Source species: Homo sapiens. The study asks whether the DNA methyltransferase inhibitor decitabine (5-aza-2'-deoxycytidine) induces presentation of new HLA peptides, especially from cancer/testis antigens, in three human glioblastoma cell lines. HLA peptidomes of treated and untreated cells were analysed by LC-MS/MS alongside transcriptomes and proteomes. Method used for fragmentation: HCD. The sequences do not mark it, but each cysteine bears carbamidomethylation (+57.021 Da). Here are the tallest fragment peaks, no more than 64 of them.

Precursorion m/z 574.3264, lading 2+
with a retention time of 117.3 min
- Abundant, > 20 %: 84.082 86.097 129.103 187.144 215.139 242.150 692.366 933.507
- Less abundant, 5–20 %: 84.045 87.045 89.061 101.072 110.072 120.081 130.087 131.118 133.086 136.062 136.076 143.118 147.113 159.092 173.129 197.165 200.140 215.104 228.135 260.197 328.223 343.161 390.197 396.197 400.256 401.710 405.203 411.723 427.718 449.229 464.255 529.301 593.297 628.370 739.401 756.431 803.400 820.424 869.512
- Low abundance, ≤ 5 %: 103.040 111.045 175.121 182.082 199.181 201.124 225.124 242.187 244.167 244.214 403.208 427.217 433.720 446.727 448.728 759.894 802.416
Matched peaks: y1 +K (147.11), y2 +L (260.20), y4 +GM(ox) (464.26), y5 +E (593.30), y6 +V (692.37), y7 +Q (820.42), y8 +L (933.51), b2 +TL (215.14), b3 +L (328.22), y1-H2O (129.10), y1-NH3 (130.09), y2-H2O (242.19), y4-CH4SO (400.26), y5-CH4SO (529.30), y6-CH4SO (628.37), y7-CH4SO (756.43), y7-H2O (802.42), y7-NH3 (803.40), y7-H2O++ (401.71), y8-CH4SO (869.51), a2 (187.14), int(QV-CO) (200.14), int(QV) (228.14), int(LQ) (242.15), E-H2O immonium (84.05), K-NH3 immonium (84.08), L/I immonium (86.10), Q immonium (101.07)
Peptide: TLLQVEGM(ox)LK 0.99
Calculated mass: 1146.6318 Da; Error: +5.6 ppm; Matched intensity: 69%; Bond coverage: 7 of 9; Protein: Circadian-associated transcriptional repressor (CIART, Q8N365); Location: 180-189; Protein's organism: Homo sapiens; Measured neutral mass: 1146.638 Da